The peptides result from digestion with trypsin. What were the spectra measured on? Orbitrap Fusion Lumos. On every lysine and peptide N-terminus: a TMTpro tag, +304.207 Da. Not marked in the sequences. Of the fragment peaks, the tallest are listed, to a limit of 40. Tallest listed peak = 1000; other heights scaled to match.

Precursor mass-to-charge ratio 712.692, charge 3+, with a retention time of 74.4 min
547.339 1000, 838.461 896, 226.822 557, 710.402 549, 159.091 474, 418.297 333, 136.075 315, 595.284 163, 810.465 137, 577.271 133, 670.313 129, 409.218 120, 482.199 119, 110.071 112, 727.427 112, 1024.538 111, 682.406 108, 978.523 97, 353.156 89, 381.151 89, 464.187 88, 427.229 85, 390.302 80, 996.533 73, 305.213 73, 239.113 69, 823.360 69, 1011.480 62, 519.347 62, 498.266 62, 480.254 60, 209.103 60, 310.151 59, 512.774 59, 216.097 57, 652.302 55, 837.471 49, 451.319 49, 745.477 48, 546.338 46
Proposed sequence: LEYQWTNNIGDAHTIG
Est. probability: 99%
Share of listed intensity explained: 77% | Backbone bonds with an ion: 9 of 15 | Measured neutral mass: 2135.054 Da | Termini: one end was not made by the enzyme | Order taken from the database: N7-I9, G10-D11, H13-G16
Peak labels: [(427.23, "y4+"), (498.27, "y5+ +A"), (670.31, "y7+ +GD"), (1011.48, "y10+ +NNI"), (418.30, "b1+ +L"), (547.34, "b2+ +E"), (710.40, "b3+ +Y"), (838.46, "b4+ +Q"), (1024.54, "b5+ +W"), (409.22, "y4-H2O+"), (480.25, "y5-H2O+"), (595.28, "y6-H2O+"), (652.30, "y7-H2O+"), (390.30, "a1+"), (519.35, "a2+"), (682.41, "a3+"), (810.47, "a4+"), (209.10, "internal-AH"), (216.10, "internal-TN"), (239.11, "internal-HT"), (310.15, "internal-AHT"), (381.15, "internal-GDAH"), (110.07, "immonium H"), (136.08, "immonium Y"), (159.09, "immonium W"), (305.21, "whole tag")]